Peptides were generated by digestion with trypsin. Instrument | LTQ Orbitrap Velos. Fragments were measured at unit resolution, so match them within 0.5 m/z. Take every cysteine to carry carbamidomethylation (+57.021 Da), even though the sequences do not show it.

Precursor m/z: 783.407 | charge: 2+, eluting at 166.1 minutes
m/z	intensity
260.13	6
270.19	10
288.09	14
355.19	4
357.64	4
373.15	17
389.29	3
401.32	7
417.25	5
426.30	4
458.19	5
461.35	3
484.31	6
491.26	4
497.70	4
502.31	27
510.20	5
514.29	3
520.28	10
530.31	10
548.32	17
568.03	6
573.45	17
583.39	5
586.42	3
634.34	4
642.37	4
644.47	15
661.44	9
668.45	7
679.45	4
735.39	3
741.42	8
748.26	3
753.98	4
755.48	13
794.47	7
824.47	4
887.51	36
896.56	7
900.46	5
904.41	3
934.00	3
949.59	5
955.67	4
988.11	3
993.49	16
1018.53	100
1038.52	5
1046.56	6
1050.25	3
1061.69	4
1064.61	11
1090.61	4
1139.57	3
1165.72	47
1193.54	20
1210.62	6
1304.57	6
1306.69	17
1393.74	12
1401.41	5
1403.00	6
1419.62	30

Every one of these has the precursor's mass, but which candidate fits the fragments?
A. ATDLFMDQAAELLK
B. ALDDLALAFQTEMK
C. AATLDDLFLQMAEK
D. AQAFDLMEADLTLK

A, that is, ATDLFMDQAAELLK. How many b and y ions match? 22 for A, 4 for B, 4 for C and 4 for D.

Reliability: 99%
Assigned peaks:
b3-H2O 270.19
b3 288.09
y3 or a4 373.15
b4 401.32
y4-H2O 484.31
y4 502.31
a5 520.28
b5-H2O 530.31
b5 548.32
y5 573.45
y10 2+ 583.39
y6 644.47
b6-H2O 661.44
b6 679.45
y7-NH3 755.48
b7 794.47
y8 887.51
b8-H2O 904.41
b9 993.49
y9 1018.53
b10-H2O 1046.56
b10 1064.61
y10 1165.72
b11 1193.54
b12 1306.69
y12 1393.74
b13 1419.62